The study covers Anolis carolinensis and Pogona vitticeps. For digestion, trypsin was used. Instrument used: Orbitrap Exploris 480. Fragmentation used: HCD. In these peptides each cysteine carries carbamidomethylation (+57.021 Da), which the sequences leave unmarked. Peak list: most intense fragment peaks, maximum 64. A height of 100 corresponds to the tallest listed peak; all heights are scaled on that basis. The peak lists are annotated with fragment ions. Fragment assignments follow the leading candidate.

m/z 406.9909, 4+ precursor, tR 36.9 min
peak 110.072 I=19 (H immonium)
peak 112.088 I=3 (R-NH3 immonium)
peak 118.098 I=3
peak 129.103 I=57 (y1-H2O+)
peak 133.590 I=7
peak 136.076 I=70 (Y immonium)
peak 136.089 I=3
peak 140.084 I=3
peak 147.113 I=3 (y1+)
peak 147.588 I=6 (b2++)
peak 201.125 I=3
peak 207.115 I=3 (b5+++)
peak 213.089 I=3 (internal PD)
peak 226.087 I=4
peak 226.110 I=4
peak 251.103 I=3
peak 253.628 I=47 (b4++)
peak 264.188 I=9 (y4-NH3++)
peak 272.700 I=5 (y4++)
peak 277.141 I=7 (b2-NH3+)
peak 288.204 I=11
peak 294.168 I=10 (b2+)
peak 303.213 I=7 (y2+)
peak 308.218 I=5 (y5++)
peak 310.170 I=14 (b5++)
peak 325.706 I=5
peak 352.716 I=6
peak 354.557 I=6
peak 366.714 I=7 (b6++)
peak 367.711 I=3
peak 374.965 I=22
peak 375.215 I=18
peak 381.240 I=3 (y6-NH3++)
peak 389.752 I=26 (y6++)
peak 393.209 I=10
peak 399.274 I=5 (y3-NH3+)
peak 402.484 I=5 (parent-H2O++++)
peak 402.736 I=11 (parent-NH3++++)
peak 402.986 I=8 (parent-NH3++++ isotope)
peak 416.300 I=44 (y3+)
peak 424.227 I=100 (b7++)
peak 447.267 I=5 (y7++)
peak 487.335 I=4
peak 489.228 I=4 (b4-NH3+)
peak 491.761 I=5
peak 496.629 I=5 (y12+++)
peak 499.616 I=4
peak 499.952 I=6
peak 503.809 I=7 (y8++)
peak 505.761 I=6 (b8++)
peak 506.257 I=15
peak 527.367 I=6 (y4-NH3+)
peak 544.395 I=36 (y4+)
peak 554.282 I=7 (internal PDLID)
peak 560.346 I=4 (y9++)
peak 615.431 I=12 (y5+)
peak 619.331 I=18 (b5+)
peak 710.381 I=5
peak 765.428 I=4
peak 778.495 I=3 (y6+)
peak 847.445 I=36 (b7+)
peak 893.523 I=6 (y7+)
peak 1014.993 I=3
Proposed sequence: HRPDLIDYAKLRK [very strong, 99%]
Modifications: none
Elemental formula: C73H121N23O19
Theoretical neutral mass: 1623.9209 Da
Backbone bonds with an ion: 11 of 12
Order not fixed by the main ion series: P3-D4